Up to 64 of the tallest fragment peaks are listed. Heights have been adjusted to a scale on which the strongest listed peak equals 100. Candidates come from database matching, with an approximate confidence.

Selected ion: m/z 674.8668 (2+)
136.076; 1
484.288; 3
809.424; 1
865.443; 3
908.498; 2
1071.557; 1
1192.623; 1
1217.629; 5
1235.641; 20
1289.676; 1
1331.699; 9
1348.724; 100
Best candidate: RVIDREGVYEI (90%)
Modified residues: none; Elemental formula: C59H97N17O19; Monoisotopic mass: 1347.7147 Da; Matched intensity: 80%; Bond coverage: 3 of 10; Species: Homo sapiens; Measured neutral mass: 1347.719 Da; Stretches of unproven order: V2-D4, R5-E10
Matched peaks: 1348.72 [precursor+], 1217.63 [b10+], 865.44 [y7+], 484.29 [b4+], 908.50 [b8-NH3+], 1071.56 [b9-NH3+], 1192.62 [y10+], 136.08 [imm Y], 809.42 [b7-NH3+]

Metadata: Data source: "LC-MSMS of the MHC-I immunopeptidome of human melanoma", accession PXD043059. The sample was sourced from Homo sapiens. The sample: extract: MHC class I immunoprecipitated peptides. Keep in mind that nobody digested this sample with a protease before measuring it. Measurements were performed with orbitrap as the instrument.